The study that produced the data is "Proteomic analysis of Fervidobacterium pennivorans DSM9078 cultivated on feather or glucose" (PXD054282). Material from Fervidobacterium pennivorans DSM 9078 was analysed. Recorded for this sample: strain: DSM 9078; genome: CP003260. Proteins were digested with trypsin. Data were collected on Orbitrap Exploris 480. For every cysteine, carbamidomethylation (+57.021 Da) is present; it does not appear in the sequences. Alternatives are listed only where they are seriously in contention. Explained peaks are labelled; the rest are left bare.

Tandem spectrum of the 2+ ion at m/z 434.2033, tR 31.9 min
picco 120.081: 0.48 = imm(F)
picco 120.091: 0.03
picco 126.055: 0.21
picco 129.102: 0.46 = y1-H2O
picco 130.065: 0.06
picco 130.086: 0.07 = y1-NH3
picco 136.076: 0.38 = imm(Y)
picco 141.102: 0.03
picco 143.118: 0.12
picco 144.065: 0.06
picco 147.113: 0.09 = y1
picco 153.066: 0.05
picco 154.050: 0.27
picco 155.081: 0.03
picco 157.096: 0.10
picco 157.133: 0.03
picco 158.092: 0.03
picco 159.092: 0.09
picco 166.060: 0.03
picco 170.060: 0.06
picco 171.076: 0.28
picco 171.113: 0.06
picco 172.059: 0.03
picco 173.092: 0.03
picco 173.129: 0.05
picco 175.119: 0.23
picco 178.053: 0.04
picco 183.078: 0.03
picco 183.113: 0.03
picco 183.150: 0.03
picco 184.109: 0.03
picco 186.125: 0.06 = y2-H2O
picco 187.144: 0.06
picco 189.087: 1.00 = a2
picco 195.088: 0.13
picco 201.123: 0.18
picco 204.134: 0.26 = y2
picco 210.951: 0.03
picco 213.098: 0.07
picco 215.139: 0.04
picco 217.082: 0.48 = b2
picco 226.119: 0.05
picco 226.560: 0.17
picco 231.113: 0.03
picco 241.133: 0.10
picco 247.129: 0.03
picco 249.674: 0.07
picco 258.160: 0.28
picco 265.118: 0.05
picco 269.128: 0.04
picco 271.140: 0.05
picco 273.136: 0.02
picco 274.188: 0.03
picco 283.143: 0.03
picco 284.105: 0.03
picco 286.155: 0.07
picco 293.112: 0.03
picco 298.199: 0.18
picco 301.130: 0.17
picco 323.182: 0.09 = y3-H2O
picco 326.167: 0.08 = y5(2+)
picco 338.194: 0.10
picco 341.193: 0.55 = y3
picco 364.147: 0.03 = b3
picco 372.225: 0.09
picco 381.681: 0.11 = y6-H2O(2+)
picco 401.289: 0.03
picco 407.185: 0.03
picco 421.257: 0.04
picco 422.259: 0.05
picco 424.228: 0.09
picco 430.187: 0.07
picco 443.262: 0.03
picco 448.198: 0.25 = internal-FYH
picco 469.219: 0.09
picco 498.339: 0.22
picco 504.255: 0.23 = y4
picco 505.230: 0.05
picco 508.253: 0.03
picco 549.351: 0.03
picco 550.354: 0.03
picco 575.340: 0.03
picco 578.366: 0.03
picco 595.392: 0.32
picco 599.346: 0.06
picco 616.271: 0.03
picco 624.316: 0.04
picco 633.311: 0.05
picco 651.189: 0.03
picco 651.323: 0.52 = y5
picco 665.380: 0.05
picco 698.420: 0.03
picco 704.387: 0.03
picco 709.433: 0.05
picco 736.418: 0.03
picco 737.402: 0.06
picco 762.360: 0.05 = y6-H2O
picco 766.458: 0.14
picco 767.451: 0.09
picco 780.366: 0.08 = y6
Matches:
#1 SEFYHGK	99%
Chemical formula: C40H54N10O12 | Calculated monoisotopic mass: 866.3923 Da | Mass error: -0.3 ppm | Explained intensity: 46% | Bonds covered: 6 of 6 | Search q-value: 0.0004 | Protein: CRISPR system Cms endoribonuclease Csm3 (Ferpe_1552, H9UDM6) | Protein positions: 63-69 | Protein's organism: Fervidobacterium pennivorans | Cleavage: one end was not made by the enzyme